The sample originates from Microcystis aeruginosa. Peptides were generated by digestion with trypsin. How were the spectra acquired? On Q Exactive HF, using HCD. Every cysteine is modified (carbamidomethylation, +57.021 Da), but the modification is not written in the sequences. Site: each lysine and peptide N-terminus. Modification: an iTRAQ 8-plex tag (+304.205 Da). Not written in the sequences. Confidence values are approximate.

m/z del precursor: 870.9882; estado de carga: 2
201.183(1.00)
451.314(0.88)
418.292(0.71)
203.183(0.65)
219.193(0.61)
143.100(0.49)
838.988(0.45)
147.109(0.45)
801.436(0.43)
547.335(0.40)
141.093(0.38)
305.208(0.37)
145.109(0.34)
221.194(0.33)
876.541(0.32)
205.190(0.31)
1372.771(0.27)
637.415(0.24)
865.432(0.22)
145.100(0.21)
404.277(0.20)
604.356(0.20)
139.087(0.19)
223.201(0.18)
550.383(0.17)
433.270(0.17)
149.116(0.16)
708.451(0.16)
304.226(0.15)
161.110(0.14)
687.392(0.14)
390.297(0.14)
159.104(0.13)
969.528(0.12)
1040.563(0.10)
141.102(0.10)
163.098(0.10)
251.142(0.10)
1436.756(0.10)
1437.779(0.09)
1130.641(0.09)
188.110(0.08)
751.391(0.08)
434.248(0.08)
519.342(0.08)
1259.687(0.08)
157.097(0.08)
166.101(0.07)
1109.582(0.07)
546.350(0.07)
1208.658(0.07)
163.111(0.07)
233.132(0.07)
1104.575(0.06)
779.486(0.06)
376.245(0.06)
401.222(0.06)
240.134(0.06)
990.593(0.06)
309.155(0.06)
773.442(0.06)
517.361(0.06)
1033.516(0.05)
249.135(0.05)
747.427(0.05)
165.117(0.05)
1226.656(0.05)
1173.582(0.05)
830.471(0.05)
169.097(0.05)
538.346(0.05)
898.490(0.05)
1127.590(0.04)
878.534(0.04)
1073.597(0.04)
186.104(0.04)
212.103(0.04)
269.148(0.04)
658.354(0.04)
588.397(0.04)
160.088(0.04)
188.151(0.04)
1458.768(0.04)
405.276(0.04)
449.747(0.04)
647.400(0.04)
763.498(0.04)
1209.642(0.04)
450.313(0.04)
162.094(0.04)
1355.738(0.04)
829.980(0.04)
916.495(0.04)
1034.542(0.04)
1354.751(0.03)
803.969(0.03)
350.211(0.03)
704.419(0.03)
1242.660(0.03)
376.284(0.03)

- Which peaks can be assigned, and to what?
  y1 (451.314) | y2 (550.383) | y3 (637.415) | y4 (708.451) | y5 (779.486) | y6 (876.541) | b1 (418.292) | b2 (547.335) | b3 (604.356) | b4 (751.391) | b5 (865.432) | b7 (1033.516) | y9-CH4SO (1130.641) | y10-CH4SO (1259.687) | b4-CH4SO (687.392) | b5-CH4SO (801.436) | b6-CH4SO (898.490) | b7-CH4SO (969.528) | b8-CH4SO (1040.563) | b9-CH4SO (1127.590) | b9-H2O (1173.582) | b10-CH4SO (1226.656) | a1 (390.297) | a2 (519.342) | precursor-CH4SO^2 (838.988) | int PAA (240.134) | cleaved tag (305.208)

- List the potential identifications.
  1. LEGM[+15.9949]NPAASVK (prob. 0.99)

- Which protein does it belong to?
  Cysteine synthase (cysK, B0JJZ9), residues 36 to 46.